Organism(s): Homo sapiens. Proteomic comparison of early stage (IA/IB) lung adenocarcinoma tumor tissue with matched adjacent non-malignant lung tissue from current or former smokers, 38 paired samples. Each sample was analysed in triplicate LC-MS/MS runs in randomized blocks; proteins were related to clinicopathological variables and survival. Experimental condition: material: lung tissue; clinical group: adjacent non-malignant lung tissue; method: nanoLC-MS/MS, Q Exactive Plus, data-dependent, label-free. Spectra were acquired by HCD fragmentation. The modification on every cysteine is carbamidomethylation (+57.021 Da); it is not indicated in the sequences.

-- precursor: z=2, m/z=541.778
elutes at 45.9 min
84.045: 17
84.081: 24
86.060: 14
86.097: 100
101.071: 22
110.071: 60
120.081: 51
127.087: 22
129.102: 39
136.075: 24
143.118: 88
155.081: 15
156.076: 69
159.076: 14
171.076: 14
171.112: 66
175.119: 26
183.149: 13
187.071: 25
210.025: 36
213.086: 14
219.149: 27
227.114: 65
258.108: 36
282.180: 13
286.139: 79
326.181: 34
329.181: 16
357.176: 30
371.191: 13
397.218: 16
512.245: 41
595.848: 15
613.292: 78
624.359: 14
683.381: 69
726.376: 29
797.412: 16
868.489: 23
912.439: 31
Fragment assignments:
- 156.076: y1
- 227.114: y2
- 326.181: y3
- 397.218: y4
- 512.245: y5
- 613.292: y6
- 726.376: y7
- 797.412: y8
- 912.439: y9
- 171.112: b2
- 286.139: b3
- 357.176: b4
- 143.118: a2
- 329.181: a4
- 159.076: int. AD-CO
- 187.071: int. AD
- 258.108: int. ADA
- 371.191: int. ADAL
- 86.097: Imm-L/I
- 110.071: Imm-H
Best match: VADALTN(deam)AVAH
Conf.: 99%
Other candidates: nothing close
Mods: deamidation on N7 | Matched intensity: 65% | Bond coverage: 9 of 10 | Organism: Homo sapiens | Precursor neutral mass: 1081.541 Da